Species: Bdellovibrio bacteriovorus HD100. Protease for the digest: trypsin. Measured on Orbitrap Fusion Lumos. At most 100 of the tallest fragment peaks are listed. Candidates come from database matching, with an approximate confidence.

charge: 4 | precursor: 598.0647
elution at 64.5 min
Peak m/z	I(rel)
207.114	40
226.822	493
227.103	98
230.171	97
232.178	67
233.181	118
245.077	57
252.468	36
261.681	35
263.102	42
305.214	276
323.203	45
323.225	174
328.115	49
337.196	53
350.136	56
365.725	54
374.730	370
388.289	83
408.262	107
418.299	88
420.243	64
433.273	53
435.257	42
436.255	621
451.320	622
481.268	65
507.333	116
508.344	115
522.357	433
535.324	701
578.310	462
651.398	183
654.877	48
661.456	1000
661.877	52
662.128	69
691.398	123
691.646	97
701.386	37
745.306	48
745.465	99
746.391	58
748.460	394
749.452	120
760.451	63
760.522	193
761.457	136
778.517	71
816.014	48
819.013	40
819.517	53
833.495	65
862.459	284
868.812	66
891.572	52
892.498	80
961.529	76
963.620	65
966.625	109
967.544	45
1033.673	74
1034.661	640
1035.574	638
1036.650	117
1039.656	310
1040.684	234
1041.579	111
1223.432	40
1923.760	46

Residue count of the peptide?
The peptide has 17 residues.

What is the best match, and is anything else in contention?
[TMTpro]-DGTIGNVSFDETTPEAK[TMTpro] - 0.99

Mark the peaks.
451.320	y1
522.357	y2
261.681	y2(2+)
651.398	y3
748.460	y4
374.730	y4(2+)
420.243	b1
578.310	b3
691.398	b4
862.459	b6
961.529	b7
365.725	y4-H2O(2+)
350.136	int(SFD)
305.214	intact tag

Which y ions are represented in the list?
y1, y2, y3 and y4.

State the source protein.
Uncharacterized protein (Bd2383, Q6MKK5), residues 111 to 127.

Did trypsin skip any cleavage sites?
It has none.